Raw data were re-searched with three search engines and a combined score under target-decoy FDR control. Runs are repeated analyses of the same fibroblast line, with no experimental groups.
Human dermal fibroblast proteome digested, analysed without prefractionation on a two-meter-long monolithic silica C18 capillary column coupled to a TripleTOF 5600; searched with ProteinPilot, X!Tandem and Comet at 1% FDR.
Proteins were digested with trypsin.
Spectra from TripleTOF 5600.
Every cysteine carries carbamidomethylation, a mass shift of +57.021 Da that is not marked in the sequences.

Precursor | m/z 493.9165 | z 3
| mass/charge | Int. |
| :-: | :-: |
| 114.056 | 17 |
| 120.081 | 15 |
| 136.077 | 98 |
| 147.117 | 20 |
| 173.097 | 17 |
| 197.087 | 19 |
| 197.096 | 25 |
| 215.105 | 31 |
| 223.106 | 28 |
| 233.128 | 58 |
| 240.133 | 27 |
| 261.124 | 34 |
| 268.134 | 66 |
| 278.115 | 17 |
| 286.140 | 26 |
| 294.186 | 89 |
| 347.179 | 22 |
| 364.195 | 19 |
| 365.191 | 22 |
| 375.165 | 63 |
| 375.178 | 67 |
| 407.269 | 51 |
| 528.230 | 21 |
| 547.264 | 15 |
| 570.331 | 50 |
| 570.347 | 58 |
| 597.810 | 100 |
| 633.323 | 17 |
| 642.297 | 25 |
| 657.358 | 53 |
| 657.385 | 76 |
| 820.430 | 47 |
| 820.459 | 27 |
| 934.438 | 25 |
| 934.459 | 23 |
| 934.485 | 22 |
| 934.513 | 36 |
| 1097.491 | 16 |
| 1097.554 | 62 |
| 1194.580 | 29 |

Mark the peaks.
294.186 → y2 +FK
407.269 → y3 +I
570.331 → y4 +Y
657.358 → y5 +S
820.430 → y6 +Y
934.459 → y7 +N
1097.554 → y8 +Y
1194.580 → y9 +P
597.810 → y9++
633.323 → y10++ +A
114.056 → b1 +[Acetyl]-A
215.105 → b2 +T
286.140 → b3 +A
197.096 → b2-H2O
268.134 → b3-H2O
365.191 → b4-H2O
642.297 → b6-H2O
233.128 → int PY-CO
261.124 → int PY
278.115 → int YN
120.081 → F immonium
136.077 → Y immonium

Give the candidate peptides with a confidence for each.
- [Acetyl]-ATAPYNYSYIFK, probability 99%